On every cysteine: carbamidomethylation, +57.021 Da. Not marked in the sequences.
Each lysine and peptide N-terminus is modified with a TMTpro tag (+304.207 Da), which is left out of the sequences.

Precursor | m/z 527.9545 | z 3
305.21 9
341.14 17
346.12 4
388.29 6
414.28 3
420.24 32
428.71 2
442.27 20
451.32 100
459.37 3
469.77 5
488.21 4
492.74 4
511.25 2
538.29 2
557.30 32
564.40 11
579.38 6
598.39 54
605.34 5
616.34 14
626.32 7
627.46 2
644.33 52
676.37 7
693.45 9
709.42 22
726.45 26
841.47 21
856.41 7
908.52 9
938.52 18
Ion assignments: 305.21 (whole tag) | 341.14 (int. PDQ) | 420.24 (b1) | 428.71 (b5 2+) | 451.32 (y1) | 469.77 (y5 2+) | 488.21 (int. PDQF) | 492.74 (b6 2+) | 557.30 (b2) | 598.39 (y2) | 616.34 (a3) | 626.32 (b3-H2O) | 644.33 (b3) | 709.42 (y3-NH3) | 726.45 (y3) | 841.47 (y4) | 856.41 (b5) | 938.52 (y5)
Top hit: DHSPDQFK, probability 99%
Mods: only the fixed ones; Molecular formula: C58[13C]14H110N14[15N]4O21; Calculated mass: 1580.8444 Da; Precursor mass error: -1.7 ppm; Matched intensity: 82%; Backbone bonds with an ion: 7 of 7; Protein: Enoyl-[acyl-carrier-protein] reductase, mitochondrial (MECR, Q9BV79); Precursor neutral mass: 1580.842 Da; Order not shown by the fragments: none

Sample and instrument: Organism: Homo sapiens. Proteins were digested with trypsin. Instrument = Q Exactive.